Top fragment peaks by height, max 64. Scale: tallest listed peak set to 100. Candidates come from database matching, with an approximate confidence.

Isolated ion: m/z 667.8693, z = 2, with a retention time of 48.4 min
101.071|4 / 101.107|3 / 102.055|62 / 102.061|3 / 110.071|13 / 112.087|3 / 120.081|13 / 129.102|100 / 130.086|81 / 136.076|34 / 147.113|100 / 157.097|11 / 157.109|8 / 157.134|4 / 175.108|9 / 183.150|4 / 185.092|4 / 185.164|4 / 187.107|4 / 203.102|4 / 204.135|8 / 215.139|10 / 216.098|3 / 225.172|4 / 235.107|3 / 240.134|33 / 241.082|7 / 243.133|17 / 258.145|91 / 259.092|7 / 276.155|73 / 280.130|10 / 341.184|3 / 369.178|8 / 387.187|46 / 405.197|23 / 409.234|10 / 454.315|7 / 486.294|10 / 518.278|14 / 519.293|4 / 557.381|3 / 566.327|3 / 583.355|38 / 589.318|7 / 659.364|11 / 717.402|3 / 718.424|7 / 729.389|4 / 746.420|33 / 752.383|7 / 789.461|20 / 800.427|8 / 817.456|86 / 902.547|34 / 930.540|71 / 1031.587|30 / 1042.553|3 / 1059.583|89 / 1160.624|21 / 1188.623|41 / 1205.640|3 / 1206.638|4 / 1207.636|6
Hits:
  RLALEYALEEK (very strong)
Chemical formula: C60H99N15O19
Theoretical neutral mass: 1333.7242 Da
Bond coverage: 7 of 10
Protein match: Large ribosomal subunit protein uL4 (rplD, P56032)
Taxon: Helicobacter pylori
Precursor neutral mass: 1333.724 Da
Residues the ladder does not order: R1-L4
Peak identities:
* 101.107 = imm K
* 102.055 = imm E
* 112.087 = imm R-NH3
* 129.102 = y1-H2O
* 130.086 = y1-NH3
* 136.076 = imm Y
* 147.113 = y1
* 215.139 = int LE-CO
* 235.107 = int YA
* 241.082 = int EE-H2O
* 243.133 = int LE
* 258.145 = y2-H2O
* 259.092 = int EE
* 276.155 = y2
* 387.187 = y3-H2O
* 405.197 = y3
* 409.234 = b7²⁺
* 454.315 = b4
* 518.278 = y4
* 566.327 = b5-NH3
* 583.355 = b5
* 589.318 = y5
* 718.424 = a6
* 729.389 = b6-NH3
* 746.420 = b6
* 752.383 = y6
* 789.461 = a7
* 800.427 = b7-NH3
* 817.456 = b7
* 902.547 = a8
* 930.540 = b8
* 1031.587 = a9
* 1042.553 = b9-NH3
* 1059.583 = b9
* 1160.624 = y10-H2O
* 1188.623 = b10

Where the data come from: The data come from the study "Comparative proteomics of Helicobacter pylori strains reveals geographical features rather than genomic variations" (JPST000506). Digestion was done with trypsin.